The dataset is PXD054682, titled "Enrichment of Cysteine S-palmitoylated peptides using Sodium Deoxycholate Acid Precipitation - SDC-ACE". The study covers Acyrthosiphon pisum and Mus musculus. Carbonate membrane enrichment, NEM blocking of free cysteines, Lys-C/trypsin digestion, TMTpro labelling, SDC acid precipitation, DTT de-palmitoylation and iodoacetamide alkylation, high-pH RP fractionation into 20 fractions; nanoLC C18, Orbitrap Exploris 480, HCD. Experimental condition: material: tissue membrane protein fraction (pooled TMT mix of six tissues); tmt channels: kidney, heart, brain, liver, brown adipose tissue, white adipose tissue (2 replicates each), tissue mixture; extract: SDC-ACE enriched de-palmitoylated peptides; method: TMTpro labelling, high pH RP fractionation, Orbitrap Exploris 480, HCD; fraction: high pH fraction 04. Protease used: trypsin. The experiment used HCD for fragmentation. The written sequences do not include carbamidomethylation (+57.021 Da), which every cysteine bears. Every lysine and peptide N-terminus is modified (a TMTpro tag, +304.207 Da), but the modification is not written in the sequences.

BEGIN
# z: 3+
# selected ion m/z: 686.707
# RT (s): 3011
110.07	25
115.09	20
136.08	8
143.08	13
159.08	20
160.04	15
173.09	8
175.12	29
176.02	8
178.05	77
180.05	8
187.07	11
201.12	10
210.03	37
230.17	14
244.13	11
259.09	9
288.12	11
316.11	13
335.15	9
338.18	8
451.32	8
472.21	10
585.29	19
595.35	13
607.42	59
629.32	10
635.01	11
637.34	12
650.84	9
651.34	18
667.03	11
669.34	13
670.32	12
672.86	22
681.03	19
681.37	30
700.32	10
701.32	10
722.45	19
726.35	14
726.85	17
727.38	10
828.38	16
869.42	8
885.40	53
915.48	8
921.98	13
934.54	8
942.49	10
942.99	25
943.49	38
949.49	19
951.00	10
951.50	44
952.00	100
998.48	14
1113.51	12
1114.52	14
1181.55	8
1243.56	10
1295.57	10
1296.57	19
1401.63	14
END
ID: GAFCEVRPDDKR - 0.90
Modifications: only the fixed ones; Share of listed intensity explained: 18%; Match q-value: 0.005; Protein match: Protein O-GlcNAcase (Oga, Q9EQQ9)
Ions assigned:
175.12	y1
595.35	y7++
607.42	y2
681.03	prec-NH3+++
681.37	prec-NH3+++ isotope
722.45	y3
726.35	b10++
726.85	b10++ isotope
869.42	b5